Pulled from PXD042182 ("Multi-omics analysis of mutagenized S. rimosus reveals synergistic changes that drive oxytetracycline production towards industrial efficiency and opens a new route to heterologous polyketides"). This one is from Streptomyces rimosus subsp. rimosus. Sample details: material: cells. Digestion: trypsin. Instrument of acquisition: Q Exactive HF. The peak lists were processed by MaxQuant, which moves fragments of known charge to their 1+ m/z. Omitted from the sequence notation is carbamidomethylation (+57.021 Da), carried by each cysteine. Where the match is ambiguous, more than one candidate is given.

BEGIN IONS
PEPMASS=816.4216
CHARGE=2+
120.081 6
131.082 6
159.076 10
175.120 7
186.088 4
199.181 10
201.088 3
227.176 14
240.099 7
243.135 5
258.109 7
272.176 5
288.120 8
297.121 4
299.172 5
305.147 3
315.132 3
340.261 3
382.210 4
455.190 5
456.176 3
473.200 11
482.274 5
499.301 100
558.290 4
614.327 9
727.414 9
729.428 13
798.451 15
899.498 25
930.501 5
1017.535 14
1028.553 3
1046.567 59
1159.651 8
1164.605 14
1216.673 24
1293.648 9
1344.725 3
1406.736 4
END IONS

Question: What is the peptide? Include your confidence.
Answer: SAEQGIFTALDPNIR 99%

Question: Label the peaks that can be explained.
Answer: 499.30 (y4+) | 1046.57 (y9+) | 899.50 (y8+) | 1216.67 (y11+) | 798.45 (y7+) | 473.20 (b5+) | 159.08 (b2+) | 727.41 (y6+) | 614.33 (y5+) | 288.12 (b3+) | 1159.65 (y10+) | 240.10 (int. EQ-H2O) | 175.12 (y1+) | 258.11 (int. EQ) | 120.08 (imm(F)) | 131.08 (a2+) | 482.27 (y4-NH3+) | 455.19 (b5-H2O+) | 299.17 (int. QGI) | 186.09 (int. QG) | 297.12 (int. EQG-H2O) | 201.09 (int. AE) | 1344.73 (y12+) | 1028.55 (y9-H2O+) | 456.18 (b5-NH3+) | 315.13 (int. EQG)